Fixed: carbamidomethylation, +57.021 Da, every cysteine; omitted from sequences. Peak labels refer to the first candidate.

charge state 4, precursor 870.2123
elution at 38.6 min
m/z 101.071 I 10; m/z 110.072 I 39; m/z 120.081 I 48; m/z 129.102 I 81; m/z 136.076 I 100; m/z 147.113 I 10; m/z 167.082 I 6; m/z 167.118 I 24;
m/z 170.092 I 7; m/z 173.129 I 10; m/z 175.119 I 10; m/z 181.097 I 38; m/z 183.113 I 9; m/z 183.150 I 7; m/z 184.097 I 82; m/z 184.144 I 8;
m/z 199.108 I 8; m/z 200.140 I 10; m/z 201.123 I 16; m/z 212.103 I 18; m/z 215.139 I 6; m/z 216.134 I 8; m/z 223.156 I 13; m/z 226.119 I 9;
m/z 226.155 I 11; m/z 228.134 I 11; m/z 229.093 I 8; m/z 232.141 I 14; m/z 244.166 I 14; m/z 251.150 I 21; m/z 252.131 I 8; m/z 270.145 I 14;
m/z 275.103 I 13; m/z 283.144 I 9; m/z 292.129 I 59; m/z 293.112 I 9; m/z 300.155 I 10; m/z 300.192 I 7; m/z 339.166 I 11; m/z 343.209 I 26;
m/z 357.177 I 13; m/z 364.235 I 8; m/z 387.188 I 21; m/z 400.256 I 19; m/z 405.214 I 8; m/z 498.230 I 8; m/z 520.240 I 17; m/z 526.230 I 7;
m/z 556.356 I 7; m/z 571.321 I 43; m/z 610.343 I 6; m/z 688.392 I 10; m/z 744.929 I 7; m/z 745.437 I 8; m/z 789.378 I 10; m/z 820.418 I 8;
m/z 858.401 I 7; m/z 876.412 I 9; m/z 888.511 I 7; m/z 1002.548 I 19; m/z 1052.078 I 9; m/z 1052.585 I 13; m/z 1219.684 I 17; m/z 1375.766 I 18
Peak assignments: 147.113 = y_1+ | 400.256 = y_4+ | 556.356 = y_5+ | 300.192 = y_8+++ | 1219.684 = y_11+ | 610.343 = y_11++ | 1375.766 = y_13+ | 688.392 = y_13++ | 744.929 = y_14++ | 888.511 = y_17++ | 1002.548 = y_19++ | 1052.078 = y_20++ | 292.129 = b_2+ | 405.214 = b_3+ | 520.240 = b_4+ | 789.378 = b_7+ | 876.412 = b_8+ | 129.102 = y_1-H2O+ | 275.103 = b_2-NH3+ | 858.401 = b_8-H2O+ | 270.145 = internal PTA | 357.177 = internal QLD | 387.188 = internal SAK(succ) | 101.071 = immonium Q | 136.076 = immonium Y | 745.437 = y_14++ isotope | 1052.585 = y_20++ isotope
Leading candidate: YQLDPTASISAK(succ)VNNSSLIGVGYTQTLRPGVK
Confidence: 90%
Also possible: none close
Formula: C153H249N41O51
Precursor error: +1.4 ppm
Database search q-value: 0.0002
Source protein: Non-selective voltage-gated ion channel VDAC2 (Vdac2, Q60930)
Protein positions: 237-268
Taxon: Mus musculus
Precursor neutral mass: 3476.820 Da

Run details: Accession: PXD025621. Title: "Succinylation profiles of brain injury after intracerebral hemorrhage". Organism: Mus musculus. Conditions of this sample: strain: C57BL/6; material: brain tissue; treatment: sham (saline injection); time: 3 days after surgery; extract: succinyllysine-enriched peptides. The proteins were cleaved with trypsin. Spectra from Q Exactive HF, fragmentation method HCD.